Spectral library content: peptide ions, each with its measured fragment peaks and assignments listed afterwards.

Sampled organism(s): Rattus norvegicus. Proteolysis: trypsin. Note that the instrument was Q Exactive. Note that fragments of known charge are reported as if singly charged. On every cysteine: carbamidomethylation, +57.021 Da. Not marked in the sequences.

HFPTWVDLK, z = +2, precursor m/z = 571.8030
83.061 7
84.045 15
84.081 18 K-NH3 immonium
86.097 90 L/I immonium
87.056 10
88.039 4 D immonium
91.055 4
101.071 11
102.055 5
105.066 5
110.071 100 H immonium
112.087 4
115.050 4
120.081 23 F immonium
129.102 14 y1-H2O
130.065 17
130.086 10 y1-NH3
131.082 5
132.080 6
136.076 27
138.066 9
147.112 19 y1
159.091 37 W immonium
171.149 8
175.086 7
175.118 12
199.106 4 internal PT
199.180 4
201.123 5
202.082 4
209.104 3
212.118 11
216.097 6
216.900 4
227.139 5
240.134 7
241.133 5
255.134 7
257.139 59 a2
258.164 5
260.198 11 y2
262.151 4
282.119 6
285.134 35 b2
308.160 5
326.171 7
367.175 9 internal PTW-H2O
375.223 5 y3
379.198 4
385.188 8 internal PTW
401.185 6 internal WVD
429.191 5
474.293 4 y4
561.259 6
563.283 6 parent-NH3^2+
599.277 13 internal PTWVD
634.323 4
653.342 4
741.368 7
858.475 19 y7
878.428 11
1005.527 4 y8
1107.536 15
1206.600 12
Chance of being right: 99%